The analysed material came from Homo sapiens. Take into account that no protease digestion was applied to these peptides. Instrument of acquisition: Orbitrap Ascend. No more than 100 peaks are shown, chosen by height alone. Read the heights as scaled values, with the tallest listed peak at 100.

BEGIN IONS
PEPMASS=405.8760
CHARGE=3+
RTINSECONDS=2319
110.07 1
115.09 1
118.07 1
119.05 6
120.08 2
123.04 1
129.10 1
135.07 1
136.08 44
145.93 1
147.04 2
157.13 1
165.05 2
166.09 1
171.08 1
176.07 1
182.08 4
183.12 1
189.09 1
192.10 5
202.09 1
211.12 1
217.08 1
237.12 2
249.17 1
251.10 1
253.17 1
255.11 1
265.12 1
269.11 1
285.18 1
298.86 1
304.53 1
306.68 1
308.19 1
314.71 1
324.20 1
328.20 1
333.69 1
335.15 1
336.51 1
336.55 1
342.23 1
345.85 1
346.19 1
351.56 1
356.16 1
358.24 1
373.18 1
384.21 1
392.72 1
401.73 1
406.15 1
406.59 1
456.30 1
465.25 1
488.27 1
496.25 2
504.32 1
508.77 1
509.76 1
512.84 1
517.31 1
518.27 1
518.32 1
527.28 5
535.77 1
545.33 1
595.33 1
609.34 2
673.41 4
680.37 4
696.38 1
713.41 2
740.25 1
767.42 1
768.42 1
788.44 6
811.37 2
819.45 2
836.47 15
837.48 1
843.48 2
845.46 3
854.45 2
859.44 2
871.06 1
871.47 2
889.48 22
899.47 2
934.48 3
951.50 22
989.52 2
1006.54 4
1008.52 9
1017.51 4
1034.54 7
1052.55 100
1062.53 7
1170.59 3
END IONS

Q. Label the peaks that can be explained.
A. y1 +Y (182.08), y2 +S (269.11), y4 +RA (496.25), y5 +L (609.34), y6 +A (680.37), y7 +R (836.47), y8 +D (951.50), y9 +T (1052.55), b2 +YT (265.12), b9 (1034.54), y2-H2O (251.10), y7-NH3 (819.45), y8-NH3 (934.48), b7-NH3 (859.44), b8-H2O++ (465.25), b9-NH3 (1017.51), b9-H2O++ (508.77), a2 (237.12), a9 (1006.54), internal TD-CO (189.09), internal TD (217.08), internal TDR (373.18), immonium Y (136.08), y7 13C (837.48)

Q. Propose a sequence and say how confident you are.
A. YTDRALRASY (99%)

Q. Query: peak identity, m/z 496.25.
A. The signal at m/z 496.25 corresponds to y4, namely the last 4 residues (RASY), charge 1+.

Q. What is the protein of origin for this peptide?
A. Splicing factor ESS-2 homolog (ESS2, Q96DF8), residues 409 to 418.